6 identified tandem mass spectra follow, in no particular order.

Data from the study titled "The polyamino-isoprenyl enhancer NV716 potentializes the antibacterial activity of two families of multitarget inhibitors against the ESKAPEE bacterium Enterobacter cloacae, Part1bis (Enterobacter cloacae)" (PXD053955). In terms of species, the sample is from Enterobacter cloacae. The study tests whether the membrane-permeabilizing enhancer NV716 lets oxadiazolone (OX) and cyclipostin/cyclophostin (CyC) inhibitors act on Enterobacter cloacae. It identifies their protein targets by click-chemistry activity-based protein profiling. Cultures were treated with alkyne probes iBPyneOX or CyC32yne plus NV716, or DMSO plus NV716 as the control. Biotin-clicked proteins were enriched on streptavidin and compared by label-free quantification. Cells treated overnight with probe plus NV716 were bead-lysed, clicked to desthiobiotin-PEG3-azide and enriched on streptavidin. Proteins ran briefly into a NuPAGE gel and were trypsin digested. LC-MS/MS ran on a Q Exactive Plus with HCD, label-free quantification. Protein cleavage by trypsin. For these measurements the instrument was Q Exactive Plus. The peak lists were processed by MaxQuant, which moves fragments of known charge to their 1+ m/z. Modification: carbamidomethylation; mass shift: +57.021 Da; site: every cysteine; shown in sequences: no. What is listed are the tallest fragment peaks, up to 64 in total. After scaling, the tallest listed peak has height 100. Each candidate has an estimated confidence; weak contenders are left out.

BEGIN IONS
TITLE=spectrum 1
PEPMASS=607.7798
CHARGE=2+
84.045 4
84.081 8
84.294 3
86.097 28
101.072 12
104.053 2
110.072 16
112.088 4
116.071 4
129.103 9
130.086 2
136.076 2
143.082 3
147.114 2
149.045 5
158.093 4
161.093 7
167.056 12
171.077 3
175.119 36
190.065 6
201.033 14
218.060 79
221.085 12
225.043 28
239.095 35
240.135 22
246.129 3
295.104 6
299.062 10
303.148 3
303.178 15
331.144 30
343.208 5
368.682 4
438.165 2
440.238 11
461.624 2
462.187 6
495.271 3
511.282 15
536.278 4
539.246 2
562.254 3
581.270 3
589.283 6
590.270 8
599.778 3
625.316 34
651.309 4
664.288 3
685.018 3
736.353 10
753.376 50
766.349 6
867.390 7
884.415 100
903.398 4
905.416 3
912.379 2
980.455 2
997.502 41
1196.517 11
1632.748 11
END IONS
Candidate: GCIMQNAHQR - 99%
Fragment ions: immonium Q-NH3 at 84.05, immonium L/I at 86.10, immonium Q at 101.07, immonium M at 104.05, immonium H at 110.07, immonium R-NH3 at 112.09, y1-NH3 at 158.09, y1 at 175.12, a2 at 190.07, b2 at 218.06, a3 at 303.15, y2 at 303.18, b3 at 331.14, y6-NH3^2+ at 368.68, y3 at 440.24, b4 at 462.19, y5 at 625.32, y6-NH3 at 736.35, y6 at 753.38, y7-NH3 at 867.39, y7 at 884.42, b8 at 912.38, y8 at 997.50

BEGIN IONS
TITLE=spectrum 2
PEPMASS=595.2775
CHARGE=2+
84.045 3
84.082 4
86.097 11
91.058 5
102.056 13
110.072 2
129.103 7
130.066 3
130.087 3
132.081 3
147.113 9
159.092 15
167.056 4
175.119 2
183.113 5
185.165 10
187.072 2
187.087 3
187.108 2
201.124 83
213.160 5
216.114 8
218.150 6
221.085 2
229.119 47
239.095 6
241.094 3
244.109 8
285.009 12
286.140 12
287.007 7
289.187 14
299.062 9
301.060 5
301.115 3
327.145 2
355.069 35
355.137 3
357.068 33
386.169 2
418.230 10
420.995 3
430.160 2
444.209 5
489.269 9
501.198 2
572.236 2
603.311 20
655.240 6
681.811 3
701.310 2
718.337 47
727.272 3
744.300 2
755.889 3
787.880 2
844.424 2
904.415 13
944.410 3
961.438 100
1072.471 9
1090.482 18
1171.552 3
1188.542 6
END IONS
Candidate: VEGWDNAEAAK - 99%
Fragment ions: immonium E-H2O at 84.05, immonium K-NH3 at 84.08, immonium E at 102.06, y1-H2O at 129.10, y1-NH3 at 130.09, y1 at 147.11, immonium W at 159.09, int EG at 187.07, a2 at 201.12, int GW-CO at 216.11, y2 at 218.15, b2 at 229.12, int GW at 244.11, b3 at 286.14, y3 at 289.19, int DNA at 301.12, int NAEA at 386.17, y4 at 418.23, int DNAE at 430.16, y5 at 489.27, y6 at 603.31, y7-NH3 at 701.31, y7 at 718.34, y8 at 904.42, y9-NH3 at 944.41, y9 at 961.44, y10-H2O at 1072.47, y10 at 1090.48

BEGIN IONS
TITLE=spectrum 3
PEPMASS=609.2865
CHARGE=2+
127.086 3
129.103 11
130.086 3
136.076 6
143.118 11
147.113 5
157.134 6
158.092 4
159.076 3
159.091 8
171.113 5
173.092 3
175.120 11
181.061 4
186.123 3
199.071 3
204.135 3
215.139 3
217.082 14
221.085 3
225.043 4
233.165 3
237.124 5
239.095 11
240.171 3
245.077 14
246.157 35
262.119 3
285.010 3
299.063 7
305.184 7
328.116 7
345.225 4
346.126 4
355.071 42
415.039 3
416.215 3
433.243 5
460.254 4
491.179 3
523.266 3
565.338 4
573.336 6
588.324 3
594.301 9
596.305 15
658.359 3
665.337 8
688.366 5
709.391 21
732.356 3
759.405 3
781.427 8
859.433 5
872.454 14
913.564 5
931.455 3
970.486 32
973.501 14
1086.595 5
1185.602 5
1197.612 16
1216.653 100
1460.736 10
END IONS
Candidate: DETYLYQTGK - 99%
Fragment ions: y1-H2O at 129.10, y1-NH3 at 130.09, immonium Y at 136.08, y1 at 147.11, y2-H2O at 186.12, y2 at 204.14, a2 at 217.08, b2 at 245.08, y3 at 305.18, b3-H2O at 328.12, b3 at 346.13, y4-NH3 at 416.22, y4 at 433.24, b4-H2O at 491.18, y5 at 596.31, y6 at 709.39, y7 at 872.45, y8 at 973.50

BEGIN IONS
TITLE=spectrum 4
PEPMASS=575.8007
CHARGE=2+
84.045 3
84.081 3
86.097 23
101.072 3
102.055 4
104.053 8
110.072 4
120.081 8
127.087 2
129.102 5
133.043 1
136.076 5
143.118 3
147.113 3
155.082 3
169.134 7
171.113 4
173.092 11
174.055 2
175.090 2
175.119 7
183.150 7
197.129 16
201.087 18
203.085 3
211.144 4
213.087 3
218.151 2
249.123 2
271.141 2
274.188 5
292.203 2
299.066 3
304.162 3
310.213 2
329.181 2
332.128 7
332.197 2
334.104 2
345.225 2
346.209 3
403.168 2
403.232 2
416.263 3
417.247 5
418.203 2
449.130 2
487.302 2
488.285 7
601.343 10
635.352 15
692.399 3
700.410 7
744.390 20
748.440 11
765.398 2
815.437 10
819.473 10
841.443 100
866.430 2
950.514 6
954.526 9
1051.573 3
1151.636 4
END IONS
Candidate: AEMALFAAQAK - 99%
Fragment ions: immonium E-H2O at 84.05, immonium K-NH3 at 84.08, immonium L/I at 86.10, immonium Q at 101.07, immonium E at 102.06, immonium M at 104.05, immonium F at 120.08, y1-H2O at 129.10, y1 at 147.11, a2 at 173.09, b2 at 201.09, y2 at 218.15, int AAQ at 271.14, y3-NH3 at 329.18, b3 at 332.13, int ALF at 332.20, y3 at 346.21, b4 at 403.17, int ALFA at 403.23, y4 at 417.25, y5 at 488.29, y6 at 635.35, y7 at 748.44, y8 at 819.47, y9 at 950.51

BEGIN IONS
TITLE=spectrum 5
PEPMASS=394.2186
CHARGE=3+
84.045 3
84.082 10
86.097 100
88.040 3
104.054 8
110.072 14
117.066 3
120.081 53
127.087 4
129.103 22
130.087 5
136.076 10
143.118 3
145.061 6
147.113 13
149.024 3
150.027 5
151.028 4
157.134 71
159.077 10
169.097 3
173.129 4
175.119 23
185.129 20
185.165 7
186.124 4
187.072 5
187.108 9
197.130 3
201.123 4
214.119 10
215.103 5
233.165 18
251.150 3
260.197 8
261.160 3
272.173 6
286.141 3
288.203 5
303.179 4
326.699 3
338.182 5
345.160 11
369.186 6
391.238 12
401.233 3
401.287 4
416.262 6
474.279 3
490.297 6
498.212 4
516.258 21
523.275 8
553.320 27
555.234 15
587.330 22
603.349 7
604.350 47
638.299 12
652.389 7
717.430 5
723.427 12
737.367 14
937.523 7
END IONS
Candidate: SGVDVAVHLAGR - 99%
Fragment ions: immonium L/I at 86.10, immonium D at 88.04, immonium H at 110.07, a2 at 117.07, b2 at 145.06, y1 at 175.12, int DVA at 286.14, y3 at 303.18, y6^2+ at 326.70, y4 at 416.26, y5 at 553.32, y6 at 652.39, y7 at 723.43, y9 at 937.52

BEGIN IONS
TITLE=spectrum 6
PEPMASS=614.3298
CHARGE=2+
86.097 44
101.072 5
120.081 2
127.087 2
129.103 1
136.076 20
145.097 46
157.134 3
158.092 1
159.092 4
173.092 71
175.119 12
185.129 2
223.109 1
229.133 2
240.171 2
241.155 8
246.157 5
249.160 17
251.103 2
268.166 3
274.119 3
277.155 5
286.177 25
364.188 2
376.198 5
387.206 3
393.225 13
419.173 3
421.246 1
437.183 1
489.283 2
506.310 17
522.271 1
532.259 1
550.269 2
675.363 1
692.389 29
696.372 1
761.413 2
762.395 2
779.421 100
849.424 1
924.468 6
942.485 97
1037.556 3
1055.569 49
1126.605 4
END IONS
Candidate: TALYSWLFAR - 99%
Fragment ions: immonium L/I at 86.10, immonium F at 120.08, immonium Y at 136.08, a2 at 145.10, int AL-CO at 157.13, y1-NH3 at 158.09, immonium W at 159.09, b2 at 173.09, y1 at 175.12, int AL at 185.13, int YS-CO at 223.11, y2-NH3 at 229.13, y2 at 246.16, int LY-CO at 249.16, int YS at 251.10, b3-H2O at 268.17, int SW at 274.12, int LY at 277.16, b3 at 286.18, int LYS at 364.19, y3-NH3 at 376.20, int SWL at 387.21, y3 at 393.23, int YSW-H2O at 419.17, int YSW at 437.18, y4-NH3 at 489.28, y4 at 506.31, int LYSW at 550.27, y5-NH3 at 675.36, y5 at 692.39, y6-H2O at 761.41, y6-NH3 at 762.40, y6 at 779.42, y7-H2O at 924.47, y7 at 942.49, y8-H2O at 1037.56, y8 at 1055.57, y9 at 1126.61